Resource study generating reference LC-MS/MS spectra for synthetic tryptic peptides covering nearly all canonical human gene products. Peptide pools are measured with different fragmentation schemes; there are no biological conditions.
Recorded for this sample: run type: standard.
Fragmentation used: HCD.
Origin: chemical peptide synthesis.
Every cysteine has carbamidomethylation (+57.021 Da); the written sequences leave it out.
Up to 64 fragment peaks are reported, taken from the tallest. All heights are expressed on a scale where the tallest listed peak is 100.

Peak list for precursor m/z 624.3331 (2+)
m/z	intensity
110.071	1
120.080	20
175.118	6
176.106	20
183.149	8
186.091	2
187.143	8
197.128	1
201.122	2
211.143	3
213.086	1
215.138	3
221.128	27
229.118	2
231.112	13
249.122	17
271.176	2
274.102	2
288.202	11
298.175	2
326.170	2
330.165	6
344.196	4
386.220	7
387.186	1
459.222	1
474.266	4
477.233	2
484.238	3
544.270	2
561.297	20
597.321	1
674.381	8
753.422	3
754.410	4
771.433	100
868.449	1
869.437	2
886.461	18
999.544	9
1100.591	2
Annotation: 175.118 (y_1 +R), 288.202 (y_2 +I), 474.266 (y_4 +GE), 561.297 (y_5 +S), 674.381 (y_6 +I), 771.433 (y_7 +P), 386.220 (y_7^2), 886.461 (y_8 +D), 999.544 (y_9 +I), 1100.591 (y_10 +T), 249.122 (b_2 +FT), 477.233 (b_4 +ID), 271.176 (y_2-NH3), 544.270 (y_5-NH3), 753.422 (y_7-H2O), 754.410 (y_7-NH3), 868.449 (y_8-H2O), 869.437 (y_8-NH3), 231.112 (b_2-H2O), 344.196 (b_3-H2O), 459.222 (b_4-H2O), 221.128 (a_2), 183.149 (int(PI-CO)), 187.143 (int(TI-CO)), 197.128 (int(TI-H2O)), 201.122 (int(IS)), 211.143 (int(PI)), 213.086 (int(DP)), 215.138 (int(TI)), 229.118 (int(ID)), 274.102 (int(SGE)), 298.175 (int(PIS)), 326.170 (int(IDP)), 330.165 (int(TID)), 387.186 (int(ISGE)), 484.238 (int(PISGE)), 597.321 (int(PISGEI)), 120.080 (Imm-F)
Peptide call: FTIDPISGEIR [almost certain, 99%]
Molecular formula: C56H90N14O18
Precursor error: -3.3 ppm
Explained intensity: 93%
Measured neutral mass: 1246.652 Da